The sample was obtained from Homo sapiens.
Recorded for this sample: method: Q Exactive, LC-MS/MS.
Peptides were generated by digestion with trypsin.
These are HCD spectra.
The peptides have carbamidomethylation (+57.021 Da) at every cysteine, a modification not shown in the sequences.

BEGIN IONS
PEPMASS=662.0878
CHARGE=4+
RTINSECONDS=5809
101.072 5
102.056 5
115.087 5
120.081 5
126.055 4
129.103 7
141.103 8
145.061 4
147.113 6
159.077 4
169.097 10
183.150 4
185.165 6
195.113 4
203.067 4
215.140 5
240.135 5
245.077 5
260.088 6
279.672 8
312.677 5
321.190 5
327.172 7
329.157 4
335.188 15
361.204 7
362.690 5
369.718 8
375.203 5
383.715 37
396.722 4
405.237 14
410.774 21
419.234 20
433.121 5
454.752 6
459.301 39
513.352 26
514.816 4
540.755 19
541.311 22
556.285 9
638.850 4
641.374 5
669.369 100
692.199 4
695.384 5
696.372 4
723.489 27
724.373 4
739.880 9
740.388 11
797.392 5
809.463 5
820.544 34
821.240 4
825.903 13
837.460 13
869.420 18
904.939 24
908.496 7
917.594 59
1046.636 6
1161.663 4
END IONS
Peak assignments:
- y1 +K, 147.113
- y4 +PRL, 513.352
- y6 +PL, 723.489
- y7 +P, 820.544
- y7++, 410.774
- y8 +P, 917.594
- y8++, 459.301
- y9 +E, 1046.636
- y10 +D, 1161.663
- y11++ +D, 638.850
- y13++ +SD, 739.880
- y14++ +D, 797.392
- y15++ +G, 825.903
- y16++ +S, 869.420
- y17++ +A, 904.939
- b5, 541.311
- b6 +Q, 669.369
- b6++, 335.188
- b7++ +P, 383.715
- b8 +A, 837.460
- b8++, 419.234
- b9 +A, 908.496
- b9++, 454.752
- y1-H2O, 129.103
- y9-H2O++, 514.816
- b7-NH3++, 375.203
- a2, 185.165
- a6, 641.374
- a8, 809.463
- internal PA-CO, 141.103
- internal SG, 145.061
- internal AS, 159.077
- internal PA, 169.097
- internal PP, 195.113
- internal DS, 203.067
- internal PAA, 240.135
- internal DE, 245.077
- internal SGD, 260.088
- internal RGD, 329.157
- internal DSDD, 433.121
- imm. Q, 101.072
- imm. E, 102.056
- y13++ isotope, 740.388
Best candidate: IVRGDQPAASGDSDDDEPPPLPRLK - 99%
Chemical formula: C112H181N33O41 | Calculated monoisotopic mass: 2644.3093 Da | Precursor mass error: +4.8 ppm | Backbone bonds with an ion: 16 of 24 | Protein match: Membrane-associated progesterone receptor component 1 (PGRMC1, O00264) | Taxon: Homo sapiens | Measured neutral mass: 2644.322 Da | Stretches of unproven order: I1-D5, S13-D14, P20-L21, P22-L24